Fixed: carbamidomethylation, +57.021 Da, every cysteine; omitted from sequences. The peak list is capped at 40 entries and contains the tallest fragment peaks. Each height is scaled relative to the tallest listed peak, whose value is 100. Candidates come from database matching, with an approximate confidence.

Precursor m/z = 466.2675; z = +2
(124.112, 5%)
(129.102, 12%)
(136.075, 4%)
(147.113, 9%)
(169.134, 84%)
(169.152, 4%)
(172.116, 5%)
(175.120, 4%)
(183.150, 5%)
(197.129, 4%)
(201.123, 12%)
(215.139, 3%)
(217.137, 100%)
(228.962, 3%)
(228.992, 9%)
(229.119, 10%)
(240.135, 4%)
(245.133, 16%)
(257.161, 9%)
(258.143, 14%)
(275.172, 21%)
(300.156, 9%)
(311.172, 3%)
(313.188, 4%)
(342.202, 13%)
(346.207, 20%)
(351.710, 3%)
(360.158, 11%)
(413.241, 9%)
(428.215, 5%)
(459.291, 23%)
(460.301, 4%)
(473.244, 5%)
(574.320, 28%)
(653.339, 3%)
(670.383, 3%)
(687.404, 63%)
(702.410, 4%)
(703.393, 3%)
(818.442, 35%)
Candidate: IMIDLAQK
Probability correct: 99%
PTMs: none
Formula: C41H74N10O12S
Mass error: -0.4 ppm
Cleavages seen: 7 of 7
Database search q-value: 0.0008
Measured neutral mass: 930.520 Da
Stretches of unproven order: none
Peak annotations: 129.102 = y1-18, 147.113 = y1, 201.123 = internal-ID-28, 217.137 = a2, 229.119 = internal-ID, 245.133 = b2, 257.161 = y2-18, 258.143 = y2-17, 275.172 = y2, 300.156 = internal-DLA, 313.188 = internal-LAQ, 342.202 = internal-IDL, 346.207 = y3, 360.158 = internal-MID, 413.241 = internal-IDLA, 428.215 = internal-DLAQ, 459.291 = y4, 473.244 = b4, 574.320 = y5, 670.383 = y6-17, 687.404 = y6, 818.442 = y7

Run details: Sample details: organism: Metallosphaera javensis and Candidatus Micrarchaeota ARM-1; material: whole cells; treatment: co-culture with symbiont ARM-1. Proteins were digested with trypsin. The peptide ions were fragmented by HCD; the mass spectrometer was Orbitrap Exploris 480.